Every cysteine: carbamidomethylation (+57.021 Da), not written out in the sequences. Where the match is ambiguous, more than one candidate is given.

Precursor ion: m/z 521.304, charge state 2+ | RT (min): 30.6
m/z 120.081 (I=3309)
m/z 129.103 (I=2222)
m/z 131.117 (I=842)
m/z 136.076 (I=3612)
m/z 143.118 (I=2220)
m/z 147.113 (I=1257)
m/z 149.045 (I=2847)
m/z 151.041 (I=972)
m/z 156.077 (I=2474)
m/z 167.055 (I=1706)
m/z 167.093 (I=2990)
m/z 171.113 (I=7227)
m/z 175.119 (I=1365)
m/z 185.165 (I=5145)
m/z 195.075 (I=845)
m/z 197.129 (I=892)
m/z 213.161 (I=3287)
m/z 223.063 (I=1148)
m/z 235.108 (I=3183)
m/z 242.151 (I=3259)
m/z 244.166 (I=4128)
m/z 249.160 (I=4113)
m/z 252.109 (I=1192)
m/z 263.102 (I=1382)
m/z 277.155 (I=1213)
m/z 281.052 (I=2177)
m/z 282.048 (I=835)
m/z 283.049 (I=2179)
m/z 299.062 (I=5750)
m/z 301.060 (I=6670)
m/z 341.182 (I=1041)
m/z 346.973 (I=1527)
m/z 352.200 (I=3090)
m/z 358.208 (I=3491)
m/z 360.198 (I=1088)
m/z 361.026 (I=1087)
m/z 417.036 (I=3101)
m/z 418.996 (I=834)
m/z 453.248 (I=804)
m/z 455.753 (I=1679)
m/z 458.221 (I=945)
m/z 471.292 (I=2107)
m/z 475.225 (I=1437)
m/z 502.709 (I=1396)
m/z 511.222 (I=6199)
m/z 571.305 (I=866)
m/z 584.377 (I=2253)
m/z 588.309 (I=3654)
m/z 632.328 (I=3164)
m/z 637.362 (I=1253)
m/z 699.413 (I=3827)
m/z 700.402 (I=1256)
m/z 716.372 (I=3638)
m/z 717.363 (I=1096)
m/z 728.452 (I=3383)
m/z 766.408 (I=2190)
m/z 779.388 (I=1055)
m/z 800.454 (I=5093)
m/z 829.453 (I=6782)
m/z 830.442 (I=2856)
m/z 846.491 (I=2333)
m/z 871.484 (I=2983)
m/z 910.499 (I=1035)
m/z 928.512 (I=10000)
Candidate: LGATDLINPK
Reliability: 99%
Competing matches: none found
Theoretical neutral mass: 1040.5866 Da
Cleavages seen: 9 of 9
Residues whose order the peaks leave open: none
Assignments: 129.103 y1-H2O, 143.118 a2, 147.113 y1, 171.113 b2, 242.151 b3, 244.166 y2, 341.182 y3-NH3, 358.208 y3, 455.753 y9-H2O++, 458.221 b5, 471.292 y4, 571.305 b6, 584.377 y5, 699.413 y6, 800.454 y7, 871.484 y8, 910.499 y9-H2O, 928.512 y9

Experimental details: Proteins were subjected to digestion with trypsin. MS2 spectra: HCD, acquired on LTQ Orbitrap Elite.